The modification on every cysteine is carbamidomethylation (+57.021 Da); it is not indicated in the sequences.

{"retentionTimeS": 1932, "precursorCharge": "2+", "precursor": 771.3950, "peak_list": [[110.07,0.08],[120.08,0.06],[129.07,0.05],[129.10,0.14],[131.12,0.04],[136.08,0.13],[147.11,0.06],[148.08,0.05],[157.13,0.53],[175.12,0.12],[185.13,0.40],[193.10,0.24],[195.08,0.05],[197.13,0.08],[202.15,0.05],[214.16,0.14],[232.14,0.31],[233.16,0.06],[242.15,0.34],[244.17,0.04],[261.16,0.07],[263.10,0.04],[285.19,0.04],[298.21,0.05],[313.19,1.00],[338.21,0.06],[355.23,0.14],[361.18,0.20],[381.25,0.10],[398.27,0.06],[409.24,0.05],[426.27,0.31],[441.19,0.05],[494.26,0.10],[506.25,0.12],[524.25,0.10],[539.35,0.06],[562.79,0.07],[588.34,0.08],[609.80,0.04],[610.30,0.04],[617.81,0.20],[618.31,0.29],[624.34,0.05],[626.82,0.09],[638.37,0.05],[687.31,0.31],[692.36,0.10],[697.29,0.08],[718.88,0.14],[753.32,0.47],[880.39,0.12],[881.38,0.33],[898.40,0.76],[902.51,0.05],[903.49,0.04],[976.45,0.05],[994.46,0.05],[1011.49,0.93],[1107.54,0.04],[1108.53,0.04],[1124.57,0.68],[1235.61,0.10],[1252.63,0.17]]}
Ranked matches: no peptide assigned
Measured neutral mass: 1540.775 Da

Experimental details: Sample: Homo sapiens. Recorded for this sample: strain: HEK293T; material: cells; treatment: paclitaxel (mitotic arrest); time: mitosis; medium: DMEM with 10% fetal bovine serum; extract: anti-FLAG immunoprecipitation, in-gel digest. The digestion used trypsin. The peptide ions were fragmented by HCD; the mass spectrometer was Q Exactive HF.